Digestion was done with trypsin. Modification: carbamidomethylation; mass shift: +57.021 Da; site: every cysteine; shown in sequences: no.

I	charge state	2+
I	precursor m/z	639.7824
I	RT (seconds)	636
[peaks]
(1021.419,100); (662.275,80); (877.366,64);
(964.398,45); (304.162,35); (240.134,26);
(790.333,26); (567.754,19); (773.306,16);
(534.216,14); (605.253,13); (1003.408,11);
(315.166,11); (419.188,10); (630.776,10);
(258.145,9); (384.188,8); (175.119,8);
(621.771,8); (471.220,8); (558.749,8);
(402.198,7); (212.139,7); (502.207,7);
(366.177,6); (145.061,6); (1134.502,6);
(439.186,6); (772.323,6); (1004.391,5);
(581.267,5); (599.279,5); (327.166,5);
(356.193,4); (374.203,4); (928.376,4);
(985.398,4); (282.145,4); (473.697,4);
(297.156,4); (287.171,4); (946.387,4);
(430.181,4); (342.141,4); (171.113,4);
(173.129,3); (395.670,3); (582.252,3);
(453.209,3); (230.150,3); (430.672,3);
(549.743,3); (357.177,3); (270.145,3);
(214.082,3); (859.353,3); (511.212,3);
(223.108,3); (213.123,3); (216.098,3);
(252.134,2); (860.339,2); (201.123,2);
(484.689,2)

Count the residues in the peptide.
Its length is 13 residues.

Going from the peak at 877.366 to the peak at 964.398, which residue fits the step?
The difference is 87.032, which corresponds to serine (S), residue mass 87.032.

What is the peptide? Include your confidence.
{"GSLGSSQGADDER": "99%"}

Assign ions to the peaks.
145.061 is b2 | 171.113 is LG internal | 173.129 is SL-CO internal | 175.119 is y1 | 201.123 is SL internal | 216.098 is SQ internal | 230.150 is a3 | 240.134 is b3-H2O | 258.145 is b3 | 287.171 is a4 | 297.156 is b4-H2O | 304.162 is y2 | 315.166 is b4 | 374.203 is a5 | 384.188 is b5-H2O | 395.670 is y7^2 | 402.198 is b5 | 419.188 is y3 | 430.181 is y8-H2O^2 | 430.672 is y8-NH3^2 | 439.186 is y8^2 | 471.220 is b6-H2O | 473.697 is y9-H2O^2 | 502.207 is y10-H2O^2 | 511.212 is y10^2 | 534.216 is y4 | 558.749 is y11-H2O^2 | 567.754 is y11^2 | 599.279 is b7-H2O | 605.253 is y5 | 630.776 is parent-H2O^2 | 662.275 is y6 | 772.323 is y7-H2O | 773.306 is y7-NH3 | 790.333 is y7 | 859.353 is y8-H2O | 860.339 is y8-NH3 | 877.366 is y8 | 946.387 is y9-H2O | 964.398 is y9 | 1003.408 is y10-H2O | 1004.391 is y10-NH3 | 1021.419 is y10 | 1134.502 is y11

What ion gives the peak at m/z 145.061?
The annotation at m/z 145.061 is b2, which stands for the first 2 residues (GS), charge 1+.

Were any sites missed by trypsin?
Missed sites: 0.

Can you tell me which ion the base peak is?
The peak at m/z 1021.419 is the ion y10, which here means the last 10 residues (GSSQGADDER), charge 1+.

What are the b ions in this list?
b2, b3, b4 and b5.